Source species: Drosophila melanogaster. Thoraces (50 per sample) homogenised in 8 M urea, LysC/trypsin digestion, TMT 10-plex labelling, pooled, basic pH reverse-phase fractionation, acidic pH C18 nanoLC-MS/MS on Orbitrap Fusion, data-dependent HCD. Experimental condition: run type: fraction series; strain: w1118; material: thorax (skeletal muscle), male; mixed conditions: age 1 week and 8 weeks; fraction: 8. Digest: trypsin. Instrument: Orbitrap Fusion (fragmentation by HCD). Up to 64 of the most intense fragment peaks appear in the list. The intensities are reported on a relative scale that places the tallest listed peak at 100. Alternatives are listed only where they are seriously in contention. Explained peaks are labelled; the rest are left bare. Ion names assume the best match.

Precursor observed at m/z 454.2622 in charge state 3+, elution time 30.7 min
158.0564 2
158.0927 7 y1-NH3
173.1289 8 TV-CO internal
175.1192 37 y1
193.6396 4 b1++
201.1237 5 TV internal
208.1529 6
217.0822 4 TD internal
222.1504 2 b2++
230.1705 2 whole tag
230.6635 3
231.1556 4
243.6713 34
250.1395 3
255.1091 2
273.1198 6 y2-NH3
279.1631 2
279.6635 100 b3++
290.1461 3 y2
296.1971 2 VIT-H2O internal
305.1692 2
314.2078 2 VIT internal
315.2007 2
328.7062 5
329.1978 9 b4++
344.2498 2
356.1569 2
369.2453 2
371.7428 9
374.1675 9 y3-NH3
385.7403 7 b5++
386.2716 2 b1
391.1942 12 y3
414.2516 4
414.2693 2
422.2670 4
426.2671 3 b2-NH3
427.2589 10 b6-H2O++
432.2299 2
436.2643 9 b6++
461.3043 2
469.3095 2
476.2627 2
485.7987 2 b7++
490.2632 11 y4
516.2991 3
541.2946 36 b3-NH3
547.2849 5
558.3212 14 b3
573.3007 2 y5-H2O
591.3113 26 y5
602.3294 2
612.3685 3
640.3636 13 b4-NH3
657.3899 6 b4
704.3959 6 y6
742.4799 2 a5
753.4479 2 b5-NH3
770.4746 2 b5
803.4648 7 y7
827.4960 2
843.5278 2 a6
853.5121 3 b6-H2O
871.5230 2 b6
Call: [+229.1629]-RGDVITVTDR, 99%
Mods: a TMT 6/10/11-plex tag on the N-terminus
Explained intensity: 78%
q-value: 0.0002
From protein: Growth factor receptor-bound protein 2 (drk, Q08012)
Stretches of unproven order: none